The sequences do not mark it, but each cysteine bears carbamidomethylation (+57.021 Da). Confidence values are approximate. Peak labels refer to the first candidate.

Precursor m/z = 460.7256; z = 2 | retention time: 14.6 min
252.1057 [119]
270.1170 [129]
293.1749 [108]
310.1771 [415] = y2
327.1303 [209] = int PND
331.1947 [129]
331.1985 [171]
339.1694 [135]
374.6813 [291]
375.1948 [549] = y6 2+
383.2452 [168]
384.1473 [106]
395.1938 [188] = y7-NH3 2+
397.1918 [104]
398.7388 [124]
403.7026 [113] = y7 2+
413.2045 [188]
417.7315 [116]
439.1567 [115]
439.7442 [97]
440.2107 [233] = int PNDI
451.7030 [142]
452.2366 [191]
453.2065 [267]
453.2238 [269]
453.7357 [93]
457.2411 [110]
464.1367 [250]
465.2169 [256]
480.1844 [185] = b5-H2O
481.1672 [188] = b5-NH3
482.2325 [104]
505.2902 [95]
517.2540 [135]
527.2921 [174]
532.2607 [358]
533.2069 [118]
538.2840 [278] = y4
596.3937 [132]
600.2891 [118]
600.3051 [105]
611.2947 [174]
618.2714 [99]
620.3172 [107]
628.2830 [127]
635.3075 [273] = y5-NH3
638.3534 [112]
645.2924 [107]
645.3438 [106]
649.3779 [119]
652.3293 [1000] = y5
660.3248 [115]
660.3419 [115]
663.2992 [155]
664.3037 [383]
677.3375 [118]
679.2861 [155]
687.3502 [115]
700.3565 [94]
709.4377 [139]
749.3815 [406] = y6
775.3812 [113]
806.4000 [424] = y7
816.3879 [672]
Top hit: NGPNDIYK, 99%
Formula: C40H61N11O14; Calculated monoisotopic mass: 919.4399 Da; Explained intensity: 35%; Observed mass: 919.437 Da; Residues the ladder does not order: D5-I6, Y7-K8

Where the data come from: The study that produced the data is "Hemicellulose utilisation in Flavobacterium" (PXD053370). The sample under study is from Flavobacterium sp. F52. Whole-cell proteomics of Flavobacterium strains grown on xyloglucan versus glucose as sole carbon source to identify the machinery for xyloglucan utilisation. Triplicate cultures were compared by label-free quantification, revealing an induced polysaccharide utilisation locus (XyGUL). Experimental condition: strain: DSM2064 (UW101); material: whole cells; medium: minimal A medium with xyloglucan. The peptides result from digestion with trypsin. Note that the instrument was Orbitrap Fusion.